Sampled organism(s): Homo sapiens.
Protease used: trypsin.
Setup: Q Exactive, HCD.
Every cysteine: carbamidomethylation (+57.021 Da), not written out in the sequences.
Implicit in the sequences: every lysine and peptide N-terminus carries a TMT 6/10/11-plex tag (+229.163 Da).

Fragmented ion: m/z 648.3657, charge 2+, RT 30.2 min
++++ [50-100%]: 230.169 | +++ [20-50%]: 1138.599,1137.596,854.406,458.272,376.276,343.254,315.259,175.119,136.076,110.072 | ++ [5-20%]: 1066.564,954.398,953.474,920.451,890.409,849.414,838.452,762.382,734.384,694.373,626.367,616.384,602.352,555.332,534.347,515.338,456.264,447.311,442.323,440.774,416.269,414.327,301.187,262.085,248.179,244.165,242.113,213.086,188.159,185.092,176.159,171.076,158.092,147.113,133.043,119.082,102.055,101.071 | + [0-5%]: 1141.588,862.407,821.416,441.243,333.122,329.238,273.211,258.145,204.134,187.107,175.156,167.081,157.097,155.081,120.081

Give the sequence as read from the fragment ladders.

From precursor m/z 648.3657 and charge 2+, the neutral mass comes to 1294.717 Da.

From a start of water plus a proton (19.018), the y ions read from the C-terminal end:
y1 376.276: +357.258 = K(+229.16)
y2 447.311: +71.035 = A
y3 534.347: +87.036 = S
y4 694.373: +160.026 = C(+57.02)
y5 854.406: +160.033 = C(+57.02)
y6 953.474: +99.068 = V
Mass difference, last y ion to MH+: 342.25 = L/I with the terminal +229.16

From the N-terminus, the b series, with one proton (1.007) as its origin:
b1 343.254: +342.247 = L/I with the terminal +229.16
b2 442.323: +99.069 = V
b3 602.352: +160.029 = C(+57.02)
b4 762.382: +160.030 = C(+57.02)
b5 849.414: +87.032 = S
b6 920.451: +71.037 = A
Going from the last b ion to the whole peptide (MH+ minus water): 357.26 = K(+229.16)

The assignment is LVCCSAK, and calculation gives its mass as 1294.714 Da. Note that the steps do not separate L from I.

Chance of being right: 99%
Annotated peaks:
y(1) 376.276
y(2) 447.311
y(3) 534.347
y(4) 694.373
y(5) 854.406
y(6) 953.474
b(1) 343.254
b(2) 442.323
b(3) 602.352
b(4) 762.382
b(5) 849.414
b(6) 920.451
a(1) 315.259
a(2) 414.327
a(4) 734.384
a(5) 821.416
imm(C(cam)) 133.043
cleaved tag 230.169